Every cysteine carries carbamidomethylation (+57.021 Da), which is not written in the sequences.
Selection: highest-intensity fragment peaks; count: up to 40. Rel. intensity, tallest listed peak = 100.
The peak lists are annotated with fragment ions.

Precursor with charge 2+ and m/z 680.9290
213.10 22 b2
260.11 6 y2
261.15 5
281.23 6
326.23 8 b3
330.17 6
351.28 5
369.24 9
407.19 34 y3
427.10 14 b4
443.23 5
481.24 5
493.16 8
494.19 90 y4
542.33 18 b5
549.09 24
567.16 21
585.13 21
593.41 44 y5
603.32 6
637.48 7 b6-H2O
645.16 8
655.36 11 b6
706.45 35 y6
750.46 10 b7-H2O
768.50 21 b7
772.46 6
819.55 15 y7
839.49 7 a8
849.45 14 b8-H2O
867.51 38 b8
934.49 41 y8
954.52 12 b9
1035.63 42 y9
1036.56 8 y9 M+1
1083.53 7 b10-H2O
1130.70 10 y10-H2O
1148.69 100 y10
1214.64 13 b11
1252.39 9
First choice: VLLTDLLVSFIK
Conf.: 0.99
Chemical formula: C66H113N13O17; Calculated monoisotopic mass: 1359.8377 Da; Precursor mass error: +4.2 ppm; Matched intensity: 81%; Bonds covered: 10 of 11; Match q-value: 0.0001; Order not fixed by the main ion series: V1-L2

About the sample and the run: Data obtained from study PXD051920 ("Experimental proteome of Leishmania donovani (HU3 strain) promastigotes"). The sample was obtained from Leishmania donovani. Conditions of this sample: strain: HU3; material: promastigote cells; time: mid-logarithmic growth phase; medium: RPMI with 10% fetal bovine serum and hemin. Enzyme: trypsin. The data come from LTQ Orbitrap Velos. MS2 resolution: low (0.5 m/z tolerance).